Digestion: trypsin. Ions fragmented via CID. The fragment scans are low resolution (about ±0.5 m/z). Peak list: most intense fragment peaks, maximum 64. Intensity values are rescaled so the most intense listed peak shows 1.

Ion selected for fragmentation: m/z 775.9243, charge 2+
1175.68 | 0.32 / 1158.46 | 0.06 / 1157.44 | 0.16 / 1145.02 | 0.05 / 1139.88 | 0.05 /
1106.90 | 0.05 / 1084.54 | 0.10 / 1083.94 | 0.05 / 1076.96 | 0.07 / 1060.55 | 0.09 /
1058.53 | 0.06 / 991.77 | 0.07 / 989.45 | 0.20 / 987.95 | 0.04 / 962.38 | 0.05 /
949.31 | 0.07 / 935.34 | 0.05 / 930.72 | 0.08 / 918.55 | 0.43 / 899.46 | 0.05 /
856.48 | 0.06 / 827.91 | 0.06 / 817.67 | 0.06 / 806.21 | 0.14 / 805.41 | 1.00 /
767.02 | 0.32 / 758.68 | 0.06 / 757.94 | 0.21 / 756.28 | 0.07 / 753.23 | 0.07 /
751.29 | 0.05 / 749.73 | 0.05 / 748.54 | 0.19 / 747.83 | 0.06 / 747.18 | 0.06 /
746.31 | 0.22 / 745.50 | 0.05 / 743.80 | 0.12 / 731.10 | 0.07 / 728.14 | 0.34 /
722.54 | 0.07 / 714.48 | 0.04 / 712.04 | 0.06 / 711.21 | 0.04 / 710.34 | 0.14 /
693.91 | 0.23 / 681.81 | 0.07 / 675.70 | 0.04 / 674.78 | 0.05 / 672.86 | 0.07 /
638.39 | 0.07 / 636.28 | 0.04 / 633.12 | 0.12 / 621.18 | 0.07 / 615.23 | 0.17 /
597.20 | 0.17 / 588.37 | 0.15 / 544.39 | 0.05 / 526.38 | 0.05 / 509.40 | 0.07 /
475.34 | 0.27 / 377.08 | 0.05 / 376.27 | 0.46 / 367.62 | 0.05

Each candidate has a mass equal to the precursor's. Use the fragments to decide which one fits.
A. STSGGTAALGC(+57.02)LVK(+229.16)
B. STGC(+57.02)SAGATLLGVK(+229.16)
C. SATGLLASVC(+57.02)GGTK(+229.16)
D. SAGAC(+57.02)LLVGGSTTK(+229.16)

A: STSGGTAALGC(+57.02)LVK(+229.16). In terms of matched b and y ions, the counts are 14 for A, 10 for B, 3 for C and 6 for D.

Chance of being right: 0.99
Fragment assignments:
376.27,y1
475.34,y2
588.37,y3
748.54,y4
805.41,y5
918.55,y6
989.45,y7
1060.55,y8
633.12,b8
746.31,b9
1175.68,b13
615.23,b8-H2O
1058.53,b12-H2O
1157.44,b13-H2O
767.02,prec-H2O++
377.08,y1 isotope
747.18,b9 isotope
749.73,y4 isotope
806.21,y5 isotope
1158.46,b13-H2O isotope